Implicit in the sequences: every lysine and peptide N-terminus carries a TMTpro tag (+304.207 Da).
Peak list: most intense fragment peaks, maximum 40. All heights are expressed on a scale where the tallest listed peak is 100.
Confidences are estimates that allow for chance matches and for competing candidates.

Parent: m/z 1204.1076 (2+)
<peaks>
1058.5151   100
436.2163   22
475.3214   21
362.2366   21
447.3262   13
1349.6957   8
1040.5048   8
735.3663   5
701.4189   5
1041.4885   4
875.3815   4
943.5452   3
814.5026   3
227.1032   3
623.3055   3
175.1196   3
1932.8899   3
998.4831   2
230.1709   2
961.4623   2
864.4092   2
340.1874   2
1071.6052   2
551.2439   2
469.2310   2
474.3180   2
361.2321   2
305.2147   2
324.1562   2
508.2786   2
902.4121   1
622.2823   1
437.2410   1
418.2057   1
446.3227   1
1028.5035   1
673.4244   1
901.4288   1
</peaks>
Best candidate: GIPELEQYDPPELADSSSR [99%]
Modifications: only the fixed ones | Formula: C98[13C]7H164N24[15N]2O38 | Calculated monoisotopic mass: 2406.1875 Da | Mass error: +5.4 ppm | Share of listed intensity explained: 94% | Bond coverage: 14 of 18 | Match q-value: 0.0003 | Protein: N-terminal kinase-like protein (Scyl1, Q9EQC5) | Location: 177-195 | Species: Mus musculus | Precursor neutral mass: 2406.201 Da | Stretches of unproven order: P3-E4, Y8-D9
Annotation:
<peaks>
1058.5151   100 y(10)
436.2163   22 y(4)
475.3214   21 b(2)
362.2366   21 b(1)
447.3262   13 a(2)
1349.6957   8 b(9)
1040.5048   8 y(10)-18
735.3663   5 y(7)
701.4189   5 b(4)
1041.4885   4 y(10)-17
875.3815   4 n/a
943.5452   3 b(6)
814.5026   3 b(5)
227.1032   3 PE internal
623.3055   3 PPELAD internal
175.1196   3 y(1)
1932.8899   3 y(17)
998.4831   2 n/a
230.1709   2 n/a
961.4623   2 y(9)
864.4092   2 y(8)
340.1874   2 IPE internal
1071.6052   2 b(7)
551.2439   2 y(5)
469.2310   2 PELE internal
474.3180   2 n/a
361.2321   2 n/a
305.2147   2 whole tag
324.1562   2 PPE internal
508.2786   2 PPELA internal
902.4121   1 n/a
622.2823   1 y(6)
437.2410   1 PPEL internal
418.2057   1 y(4)-18
446.3227   1 n/a
1028.5035   1 n/a
673.4244   1 a(4)
901.4288   1 n/a
</peaks>

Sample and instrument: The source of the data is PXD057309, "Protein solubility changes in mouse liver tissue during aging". Sample from Mus musculus. Sample details: run type: fraction series; material: liver; fraction: 22. Protease: trypsin. Spectra from Orbitrap Exploris 480, fragmentation method HCD.